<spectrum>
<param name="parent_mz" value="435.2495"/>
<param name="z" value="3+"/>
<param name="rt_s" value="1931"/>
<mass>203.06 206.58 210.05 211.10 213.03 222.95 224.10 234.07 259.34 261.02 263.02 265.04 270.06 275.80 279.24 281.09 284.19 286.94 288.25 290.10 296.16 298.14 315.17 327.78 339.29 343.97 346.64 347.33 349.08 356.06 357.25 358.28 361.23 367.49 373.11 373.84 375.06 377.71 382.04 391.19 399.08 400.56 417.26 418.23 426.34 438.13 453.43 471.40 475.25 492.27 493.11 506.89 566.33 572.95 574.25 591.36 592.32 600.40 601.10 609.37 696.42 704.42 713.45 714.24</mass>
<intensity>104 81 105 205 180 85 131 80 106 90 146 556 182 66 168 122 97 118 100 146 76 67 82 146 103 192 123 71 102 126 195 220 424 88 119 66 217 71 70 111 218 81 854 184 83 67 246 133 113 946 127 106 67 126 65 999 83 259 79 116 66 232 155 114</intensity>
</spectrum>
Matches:
#1 NKPLFLVMWR: 99%
Modified residues: none
Formula: C63H98N16O12S
Bonds covered: 5 of 9
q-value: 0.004
Protein's organism: Caenorhabditis elegans
Neutral mass: 1302.727 Da
Peak identities:
591.36 y4
492.27 y3
361.23 y2
600.40 b5
704.42 y5
357.25 b6^2+
713.45 b6
493.11 y3 M+1
475.25 y3-NH3
426.34 y6^2+
592.32 y4 M+1
296.16 y4^2+
696.42 b6-NH3
574.25 y4-NH3

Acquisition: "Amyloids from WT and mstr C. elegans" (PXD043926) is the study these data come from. Biological source: Caenorhabditis elegans. Enzyme: trypsin. For these measurements the instrument was Orbitrap Fusion Lumos and fragmentation was done by HCD. Expect fragment mass errors of up to 0.5 m/z.